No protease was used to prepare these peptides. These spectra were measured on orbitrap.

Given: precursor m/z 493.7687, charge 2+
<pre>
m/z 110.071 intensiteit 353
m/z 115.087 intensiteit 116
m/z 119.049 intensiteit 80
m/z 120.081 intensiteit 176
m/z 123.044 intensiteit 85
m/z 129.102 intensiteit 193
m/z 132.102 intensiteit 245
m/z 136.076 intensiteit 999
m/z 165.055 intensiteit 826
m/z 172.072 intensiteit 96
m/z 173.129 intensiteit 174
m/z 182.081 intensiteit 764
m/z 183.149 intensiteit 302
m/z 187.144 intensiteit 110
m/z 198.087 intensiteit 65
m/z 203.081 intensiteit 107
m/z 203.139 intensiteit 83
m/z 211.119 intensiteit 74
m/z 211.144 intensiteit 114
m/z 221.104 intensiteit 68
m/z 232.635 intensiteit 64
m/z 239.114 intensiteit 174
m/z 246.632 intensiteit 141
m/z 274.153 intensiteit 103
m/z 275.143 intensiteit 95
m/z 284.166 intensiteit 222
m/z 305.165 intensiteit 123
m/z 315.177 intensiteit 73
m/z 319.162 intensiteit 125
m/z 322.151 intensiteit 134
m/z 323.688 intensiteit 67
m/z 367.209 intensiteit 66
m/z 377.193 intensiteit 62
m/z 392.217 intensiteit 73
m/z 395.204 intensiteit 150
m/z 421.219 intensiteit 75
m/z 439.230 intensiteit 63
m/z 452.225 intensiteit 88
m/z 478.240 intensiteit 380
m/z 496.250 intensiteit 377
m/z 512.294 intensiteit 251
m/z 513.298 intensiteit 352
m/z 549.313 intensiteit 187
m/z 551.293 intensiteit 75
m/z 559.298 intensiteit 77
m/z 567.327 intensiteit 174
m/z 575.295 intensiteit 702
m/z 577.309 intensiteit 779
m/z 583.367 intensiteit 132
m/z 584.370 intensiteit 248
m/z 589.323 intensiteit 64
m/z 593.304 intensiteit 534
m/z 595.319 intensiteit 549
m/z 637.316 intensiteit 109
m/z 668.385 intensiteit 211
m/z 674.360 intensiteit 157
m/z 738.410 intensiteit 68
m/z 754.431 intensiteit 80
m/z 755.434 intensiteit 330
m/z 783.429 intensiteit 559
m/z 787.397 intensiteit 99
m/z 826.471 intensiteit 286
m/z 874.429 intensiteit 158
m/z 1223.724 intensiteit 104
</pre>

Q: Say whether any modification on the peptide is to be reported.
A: No.

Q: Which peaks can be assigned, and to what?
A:
182.081	y1
392.217	y3
395.204	b4
496.250	b5
595.319	b6
377.193	b4-H2O
478.240	b5-H2O
577.309	b6-H2O
674.360	b7-H2O
129.102	a2
367.209	a4
567.327	a6
439.230	internal-VTHT
110.071	immonium H
136.076	immonium Y

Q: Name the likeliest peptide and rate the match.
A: GVTHTVPIY (0.98)

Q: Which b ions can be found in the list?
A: b4, b5 and b6.

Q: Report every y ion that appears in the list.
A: y1 and y3.